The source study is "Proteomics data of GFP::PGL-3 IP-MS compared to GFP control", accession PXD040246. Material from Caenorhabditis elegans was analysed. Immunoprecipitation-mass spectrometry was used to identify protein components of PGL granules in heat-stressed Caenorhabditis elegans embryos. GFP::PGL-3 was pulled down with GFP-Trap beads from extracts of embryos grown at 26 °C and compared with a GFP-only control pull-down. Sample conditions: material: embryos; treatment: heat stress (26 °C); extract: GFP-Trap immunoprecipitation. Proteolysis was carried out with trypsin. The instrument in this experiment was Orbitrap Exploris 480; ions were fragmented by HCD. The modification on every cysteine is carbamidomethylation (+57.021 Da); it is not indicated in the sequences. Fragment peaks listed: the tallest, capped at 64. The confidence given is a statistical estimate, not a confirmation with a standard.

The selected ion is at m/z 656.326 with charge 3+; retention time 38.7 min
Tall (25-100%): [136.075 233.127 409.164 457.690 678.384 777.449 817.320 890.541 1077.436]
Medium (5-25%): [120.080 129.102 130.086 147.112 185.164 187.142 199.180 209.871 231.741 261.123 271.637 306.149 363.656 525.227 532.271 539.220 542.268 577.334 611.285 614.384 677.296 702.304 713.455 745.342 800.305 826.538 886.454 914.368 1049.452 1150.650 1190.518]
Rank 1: RPSSNCDPYLVTAM[Oxidation]IVK - confident
Share of listed intensity explained: 81%
Cleavages seen: 8 of 16
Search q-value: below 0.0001
Precursor neutral mass: 1965.956 Da
Order taken from the database: R1-N5, C6-D7, A13-V16
Assigned peaks: b7 = 817.320; b9 = 1077.436; y7 = 777.449; y6 = 678.384; b8 2+ = 457.690; y8 = 890.541; b7 2+ = 409.164; Imm-Y = 136.075; int. PY-CO = 233.127; y6-CH4SO = 614.384; b10 = 1190.518; b5 = 542.268; y7-CH4SO = 713.455; y1-H2O = 129.102; y1 = 147.112; y10 = 1150.650; int. PY = 261.123; y5 = 577.334; y8-CH4SO = 826.538; y1-NH3 = 130.086; b8 = 914.368; b9 2+ = 539.220; b5 2+ = 271.637